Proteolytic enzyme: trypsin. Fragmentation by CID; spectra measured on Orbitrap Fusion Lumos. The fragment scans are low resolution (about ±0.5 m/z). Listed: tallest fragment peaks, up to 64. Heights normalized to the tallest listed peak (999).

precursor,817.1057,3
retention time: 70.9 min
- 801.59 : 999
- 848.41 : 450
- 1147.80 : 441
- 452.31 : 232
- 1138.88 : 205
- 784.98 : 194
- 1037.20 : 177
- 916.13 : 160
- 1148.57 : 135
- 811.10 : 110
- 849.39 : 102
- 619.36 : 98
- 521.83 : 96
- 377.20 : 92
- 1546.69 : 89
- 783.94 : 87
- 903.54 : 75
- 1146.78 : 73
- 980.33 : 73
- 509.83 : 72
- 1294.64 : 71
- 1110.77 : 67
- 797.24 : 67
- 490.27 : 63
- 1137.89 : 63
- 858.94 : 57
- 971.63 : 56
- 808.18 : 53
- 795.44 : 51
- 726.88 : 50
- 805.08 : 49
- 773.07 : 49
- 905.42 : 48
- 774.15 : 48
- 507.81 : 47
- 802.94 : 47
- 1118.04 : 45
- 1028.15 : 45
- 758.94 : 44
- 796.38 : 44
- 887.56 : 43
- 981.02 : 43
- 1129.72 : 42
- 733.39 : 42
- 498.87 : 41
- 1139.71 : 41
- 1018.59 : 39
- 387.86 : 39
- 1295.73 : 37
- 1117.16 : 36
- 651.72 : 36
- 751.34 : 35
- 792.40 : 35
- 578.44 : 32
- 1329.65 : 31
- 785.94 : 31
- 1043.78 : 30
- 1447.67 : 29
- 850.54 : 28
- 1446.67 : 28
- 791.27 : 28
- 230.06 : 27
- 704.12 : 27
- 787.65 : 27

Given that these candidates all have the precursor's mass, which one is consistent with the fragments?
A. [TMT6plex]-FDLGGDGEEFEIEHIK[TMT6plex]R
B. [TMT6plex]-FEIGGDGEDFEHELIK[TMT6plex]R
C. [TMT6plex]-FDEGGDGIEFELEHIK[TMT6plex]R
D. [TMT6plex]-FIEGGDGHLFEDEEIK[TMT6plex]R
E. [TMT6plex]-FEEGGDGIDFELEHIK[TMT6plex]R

[TMT6plex]-FIEGGDGHLFEDEEIK[TMT6plex]R, choice D.

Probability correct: 99%
Ion assignments:
- b1, 377.20
- y4²⁺, 387.86
- y5²⁺, 452.31
- b2, 490.27
- b8²⁺, 521.83
- b9²⁺, 578.44
- b3, 619.36
- b10²⁺, 651.72
- b5, 733.39
- y10²⁺, 773.07
- y11-H2O²⁺, 792.40
- y11²⁺, 801.59
- prec-H2O³⁺, 811.10
- b6, 848.41
- b6 isotope, 849.39
- y12²⁺, 858.94
- y5, 903.54
- b7, 905.42
- y14²⁺, 916.13
- y6, 1018.59
- y16²⁺, 1037.20
- y7, 1147.80
- y8, 1294.64
- y8 isotope, 1295.73
- b12, 1546.69